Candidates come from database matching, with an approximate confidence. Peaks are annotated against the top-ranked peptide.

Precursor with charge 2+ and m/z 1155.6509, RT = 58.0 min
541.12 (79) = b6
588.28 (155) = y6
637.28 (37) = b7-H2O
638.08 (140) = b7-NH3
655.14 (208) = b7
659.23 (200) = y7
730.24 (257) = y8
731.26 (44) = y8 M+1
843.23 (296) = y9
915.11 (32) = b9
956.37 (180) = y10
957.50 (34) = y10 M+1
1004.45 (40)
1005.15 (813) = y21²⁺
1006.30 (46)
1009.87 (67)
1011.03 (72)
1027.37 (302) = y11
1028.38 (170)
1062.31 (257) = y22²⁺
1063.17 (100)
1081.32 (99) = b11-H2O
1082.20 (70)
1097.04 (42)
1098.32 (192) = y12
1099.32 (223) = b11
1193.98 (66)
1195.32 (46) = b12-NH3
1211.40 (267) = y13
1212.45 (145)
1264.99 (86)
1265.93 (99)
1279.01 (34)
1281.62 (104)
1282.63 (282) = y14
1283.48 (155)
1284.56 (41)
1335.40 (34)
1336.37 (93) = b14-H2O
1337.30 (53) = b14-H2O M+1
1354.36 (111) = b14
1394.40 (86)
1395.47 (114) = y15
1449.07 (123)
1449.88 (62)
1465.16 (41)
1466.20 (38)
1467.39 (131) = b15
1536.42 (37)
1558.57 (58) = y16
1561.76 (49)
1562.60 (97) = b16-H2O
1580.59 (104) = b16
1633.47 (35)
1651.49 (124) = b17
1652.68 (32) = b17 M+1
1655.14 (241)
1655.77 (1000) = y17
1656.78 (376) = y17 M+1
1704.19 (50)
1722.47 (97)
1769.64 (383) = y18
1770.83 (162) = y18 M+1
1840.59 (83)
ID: SVDPAANPYLALAALLAAGLDGVK
Probability correct: 99%
Alternative assignments: none in contention
Elemental formula: C105H172N26O32 | Theoretical neutral mass: 2309.2631 Da | Error: +10.4 ppm | Source protein: Glutamine synthetase (C8U37_111101, A0A2T5IJL2) | Protein positions: 336-359 | Taxon: Trichococcus patagoniensis | Observed mass: 2309.287 Da | Order not shown by the fragments: S1-V2, P4-A6, G19-K24

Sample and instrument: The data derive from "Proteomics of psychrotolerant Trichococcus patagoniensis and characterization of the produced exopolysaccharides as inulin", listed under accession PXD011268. The sample was obtained from Trichococcus patagoniensis. Sample conditions: strain: DSM 18806T; material: cells; treatment: growth at 0 °C; extract: French press lysate, in-gel tryptic digest; fraction: gel slice c. The protease used was trypsin. Instrument: LTQ Orbitrap, CID. The fragment scans are low resolution (about ±0.5 m/z).